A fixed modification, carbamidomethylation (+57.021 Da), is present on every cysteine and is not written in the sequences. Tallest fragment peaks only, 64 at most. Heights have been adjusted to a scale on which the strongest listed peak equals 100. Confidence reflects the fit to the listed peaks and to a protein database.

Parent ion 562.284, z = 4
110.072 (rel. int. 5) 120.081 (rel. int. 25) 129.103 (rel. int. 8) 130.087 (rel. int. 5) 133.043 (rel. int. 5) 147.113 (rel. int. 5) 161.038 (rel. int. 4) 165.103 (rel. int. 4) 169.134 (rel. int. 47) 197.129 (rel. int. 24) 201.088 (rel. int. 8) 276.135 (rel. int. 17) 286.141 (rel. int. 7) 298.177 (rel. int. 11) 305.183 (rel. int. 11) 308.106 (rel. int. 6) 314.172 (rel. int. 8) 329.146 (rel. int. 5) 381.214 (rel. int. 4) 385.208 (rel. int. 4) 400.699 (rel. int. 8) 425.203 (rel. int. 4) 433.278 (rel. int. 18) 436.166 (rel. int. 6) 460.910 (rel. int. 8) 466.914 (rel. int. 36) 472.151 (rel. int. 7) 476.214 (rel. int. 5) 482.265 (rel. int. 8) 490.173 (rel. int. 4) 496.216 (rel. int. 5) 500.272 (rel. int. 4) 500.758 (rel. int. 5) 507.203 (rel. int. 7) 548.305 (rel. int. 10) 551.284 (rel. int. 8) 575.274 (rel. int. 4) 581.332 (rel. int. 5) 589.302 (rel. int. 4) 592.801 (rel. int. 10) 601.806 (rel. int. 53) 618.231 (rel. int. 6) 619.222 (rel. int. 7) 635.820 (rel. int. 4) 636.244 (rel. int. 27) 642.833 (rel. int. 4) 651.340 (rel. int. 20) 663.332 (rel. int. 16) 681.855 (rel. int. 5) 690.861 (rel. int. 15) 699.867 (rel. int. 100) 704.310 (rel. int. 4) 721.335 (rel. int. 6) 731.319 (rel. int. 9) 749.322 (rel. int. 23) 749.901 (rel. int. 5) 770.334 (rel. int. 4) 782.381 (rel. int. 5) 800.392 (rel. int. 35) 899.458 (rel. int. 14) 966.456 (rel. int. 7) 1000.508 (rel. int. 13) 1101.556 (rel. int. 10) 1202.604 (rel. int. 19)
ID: CFQAEIVPVTTTVHDDKGTK - high, 99%
Share of listed intensity explained: 84% | Precursor neutral mass: 2245.107 Da | Order not shown by the fragments: C1-F2, I6-V7, G18-T19
Fragment matches: 110.072: Imm-H; 120.081: Imm-F; 129.103: y1-H2O; 130.087: y1-NH3; 133.043: a1; 147.113: y1; 169.134: int. VP-CO; 197.129: int. VP; 201.088: int. AE; 276.135: int. FQ; 298.177: int. PVT; 305.183: y3; 308.106: b2; 314.172: int. AEI; 329.146: int. QAE; 400.699: y7 2+; 433.278: y4; 436.166: b3; 466.914: y13 3+; 476.214: int. FQAE; 490.173: b4-NH3; 496.216: int. HDDK; 500.272: int. PVTTT; 500.758: y9 2+; 507.203: b4; 548.305: y5; 551.284: y10 2+; 592.801: y11-H2O 2+; 601.806: y11 2+; 618.231: b5-H2O; 619.222: b5-NH3; 636.244: b5; 651.340: y12 2+; 663.332: y6; 690.861: y13-H2O 2+; 699.867: y13 2+; 731.319: b6-H2O; 782.381: y7-H2O; 800.392: y7; 899.458: y8; 1000.508: y9; 1101.556: y10; 1202.604: y11

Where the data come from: Sample source (organism): Homo sapiens. Method used for fragmentation: HCD.